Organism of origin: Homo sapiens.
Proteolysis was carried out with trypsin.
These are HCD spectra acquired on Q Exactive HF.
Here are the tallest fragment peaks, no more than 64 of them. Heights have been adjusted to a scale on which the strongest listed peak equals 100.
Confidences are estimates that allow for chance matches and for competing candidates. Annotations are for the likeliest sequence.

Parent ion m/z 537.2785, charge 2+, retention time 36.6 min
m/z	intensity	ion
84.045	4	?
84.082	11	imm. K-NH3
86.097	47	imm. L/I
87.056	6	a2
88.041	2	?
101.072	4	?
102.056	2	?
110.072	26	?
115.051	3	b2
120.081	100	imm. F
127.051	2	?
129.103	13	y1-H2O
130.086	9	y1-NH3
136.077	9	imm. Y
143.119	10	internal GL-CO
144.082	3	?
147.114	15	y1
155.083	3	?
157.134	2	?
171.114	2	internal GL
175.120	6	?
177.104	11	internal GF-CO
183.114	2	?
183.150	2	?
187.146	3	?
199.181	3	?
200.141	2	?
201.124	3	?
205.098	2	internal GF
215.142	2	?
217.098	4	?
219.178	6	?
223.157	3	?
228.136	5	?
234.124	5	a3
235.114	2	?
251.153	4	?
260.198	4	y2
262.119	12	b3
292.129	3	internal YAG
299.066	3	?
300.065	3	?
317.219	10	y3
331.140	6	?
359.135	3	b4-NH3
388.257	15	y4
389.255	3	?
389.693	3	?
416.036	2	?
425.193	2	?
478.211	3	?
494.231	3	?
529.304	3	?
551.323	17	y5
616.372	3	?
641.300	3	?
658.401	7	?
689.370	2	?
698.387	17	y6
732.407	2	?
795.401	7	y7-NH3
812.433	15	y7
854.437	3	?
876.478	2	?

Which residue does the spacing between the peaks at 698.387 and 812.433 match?
Observed difference: 114.046. Matching residue: asparagine (N). Residue mass: 114.043.

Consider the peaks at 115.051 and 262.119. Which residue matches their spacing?
The interval measures 147.068 and matches phenylalanine (F), residue mass 147.068.

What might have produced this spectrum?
{"GGFNFYAGLK": "secure"}

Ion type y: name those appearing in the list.
y1, y2, y3, y4, y5, y6 and y7.

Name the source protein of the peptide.
Diamine oxidase [copper-containing] (AOC1, P19801), residues 437 to 446.

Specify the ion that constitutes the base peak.
The peak at m/z 120.081 is assigned to imm. F, which represents the immonium ion of phenylalanine.